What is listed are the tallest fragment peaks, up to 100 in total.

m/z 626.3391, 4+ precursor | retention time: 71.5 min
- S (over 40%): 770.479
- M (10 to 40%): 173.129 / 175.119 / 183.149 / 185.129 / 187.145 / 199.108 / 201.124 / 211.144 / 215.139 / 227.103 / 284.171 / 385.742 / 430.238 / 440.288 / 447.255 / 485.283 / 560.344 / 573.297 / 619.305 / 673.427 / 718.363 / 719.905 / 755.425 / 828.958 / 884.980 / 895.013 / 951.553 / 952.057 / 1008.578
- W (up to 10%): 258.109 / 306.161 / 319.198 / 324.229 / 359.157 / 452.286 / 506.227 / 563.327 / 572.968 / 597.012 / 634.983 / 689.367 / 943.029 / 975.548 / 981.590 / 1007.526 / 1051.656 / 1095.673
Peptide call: ITGEAFVQFASQELAEKALGKHK
Probability correct: 90%
Modifications: none
Calculated mass: 2501.3278 Da
Intensity explained: 19%
Backbone bonds with an ion: 8 of 22
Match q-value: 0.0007
Protein match: Heterogeneous nuclear ribonucleoprotein F (Hnrnpf, Q9Z2X1)
Protein positions: 151-173
Residues the ladder does not order: I1-T2, G3-F6, S11-L14, A15-K21, H22-K23
Matched peaks:
284.171  y2
981.590  y9
719.905  y13 2+
755.425  y14 2+
828.958  y15 2+
215.139  b2
619.305  b6
718.363  b7
1007.526  y18-NH3 2+
187.145  a2

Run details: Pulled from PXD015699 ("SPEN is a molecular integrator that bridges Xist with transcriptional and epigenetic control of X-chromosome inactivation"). The sample originates from Mus musculus. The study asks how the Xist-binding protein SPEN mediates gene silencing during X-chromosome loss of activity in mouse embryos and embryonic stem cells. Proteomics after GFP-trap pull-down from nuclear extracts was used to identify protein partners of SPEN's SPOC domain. Sample details: material: nuclear extract; extract: GFP-trap immunoprecipitate. The digest was prepared with trypsin. MS2 spectra: HCD, acquired on Q Exactive HF-X.